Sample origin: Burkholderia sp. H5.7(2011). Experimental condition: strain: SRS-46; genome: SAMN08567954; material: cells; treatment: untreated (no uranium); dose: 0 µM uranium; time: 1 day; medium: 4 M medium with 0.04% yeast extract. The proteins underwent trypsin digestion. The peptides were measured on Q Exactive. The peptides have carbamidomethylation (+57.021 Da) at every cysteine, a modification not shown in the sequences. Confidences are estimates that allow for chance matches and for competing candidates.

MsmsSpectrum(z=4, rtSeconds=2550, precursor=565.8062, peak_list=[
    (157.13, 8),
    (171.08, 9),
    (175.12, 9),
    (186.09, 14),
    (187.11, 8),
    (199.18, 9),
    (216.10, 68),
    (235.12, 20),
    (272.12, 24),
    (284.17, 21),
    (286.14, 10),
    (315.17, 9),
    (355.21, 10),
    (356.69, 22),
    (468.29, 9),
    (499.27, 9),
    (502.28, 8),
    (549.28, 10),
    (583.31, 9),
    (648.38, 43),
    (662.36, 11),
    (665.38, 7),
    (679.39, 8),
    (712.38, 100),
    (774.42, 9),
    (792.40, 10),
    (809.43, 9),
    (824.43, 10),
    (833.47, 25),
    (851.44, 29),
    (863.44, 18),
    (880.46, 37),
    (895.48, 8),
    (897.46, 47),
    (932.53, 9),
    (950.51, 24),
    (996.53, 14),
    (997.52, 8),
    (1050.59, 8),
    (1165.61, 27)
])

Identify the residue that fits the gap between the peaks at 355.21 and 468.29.
The interval measures 113.08 and matches leucine or isoleucine (L/I), residue mass 113.08.

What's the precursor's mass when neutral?
The m/z less the proton mass (1.00728), all multiplied by 4, is 2259.196 Da.

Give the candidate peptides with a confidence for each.
TNVPHIFAIGDVVGQPM(ox)LAHK
Estimated confidence: 99%

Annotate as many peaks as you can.
284.17 [y(2)] | 355.21 [y(3)] | 468.29 [y(4)] | 712.38 [y(6)] | 356.69 [y(6)^2] | 897.46 [y(8)] | 996.53 [y(9)] | 216.10 [b(2)] | 315.17 [b(3)] | 549.28 [b(5)] | 662.36 [b(6)] | 809.43 [b(7)] | 880.46 [b(8)] | 1165.61 [b(11)] | 583.31 [b(11)^2] | 648.38 [y(6)-CH4SO] | 833.47 [y(8)-CH4SO] | 792.40 [b(7)-NH3] | 863.44 [b(8)-NH3] | 186.09 [int GQ] | 235.12 [int PH] | 272.12 [int GDV] | 286.14 [int IGD] | 679.39 [int PHIFAI]

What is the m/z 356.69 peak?
m/z 356.69, ion y(6)^2, the last 6 residues (PMLAHK), charge 2+.

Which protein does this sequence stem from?
Dihydrolipoyl dehydrogenase (WS90_21670, A0A118KZ44, Burkholderia cepacia), residues 419 to 439; number of other genes with the same peptide: 14.

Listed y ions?
y2, y3, y4, y6, y8 and y9.